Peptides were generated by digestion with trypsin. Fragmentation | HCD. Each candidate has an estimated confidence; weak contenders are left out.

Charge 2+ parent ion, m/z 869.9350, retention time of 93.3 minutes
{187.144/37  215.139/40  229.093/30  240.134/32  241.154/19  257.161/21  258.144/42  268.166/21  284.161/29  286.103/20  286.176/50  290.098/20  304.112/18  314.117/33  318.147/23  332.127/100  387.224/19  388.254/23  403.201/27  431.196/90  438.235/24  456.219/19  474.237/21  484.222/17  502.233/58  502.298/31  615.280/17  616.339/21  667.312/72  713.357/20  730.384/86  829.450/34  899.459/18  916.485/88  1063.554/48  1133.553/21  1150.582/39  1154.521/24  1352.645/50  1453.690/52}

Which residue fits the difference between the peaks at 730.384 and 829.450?
For a gap of 99.066, the match is valine (V), with residue mass 99.068.

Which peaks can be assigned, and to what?
388.254 → y_3 +LQK
502.298 → y_4 +N
616.339 → y_5 +N
730.384 → y_6 +N
829.450 → y_7 +V
916.485 → y_8 +S
1063.554 → y_9 +F
1150.582 → y_10 +S
1352.645 → y_12 +SD
1453.690 → y_13 +T
286.176 → b_3 +TAL
387.224 → b_4 +T
257.161 → y_2-H2O
258.144 → y_2-NH3
713.357 → y_6-NH3
899.459 → y_8-NH3
1133.553 → y_10-NH3
268.166 → b_3-H2O
187.144 → int(LT-CO)
215.139 → int(LT)
229.093 → int(NN)
286.103 → int(TSD-H2O)
290.098 → int(SDS)
304.112 → int(TSD)
456.219 → int(NNNL)

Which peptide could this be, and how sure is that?
TALTSDSFSVNNNLQK [almost certain, 98%]

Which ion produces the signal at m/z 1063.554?
The peak at m/z 1063.554 comes from y_9, that is, the last 9 residues (FSVNNNLQK), charge 1+.

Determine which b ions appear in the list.
b3 and b4.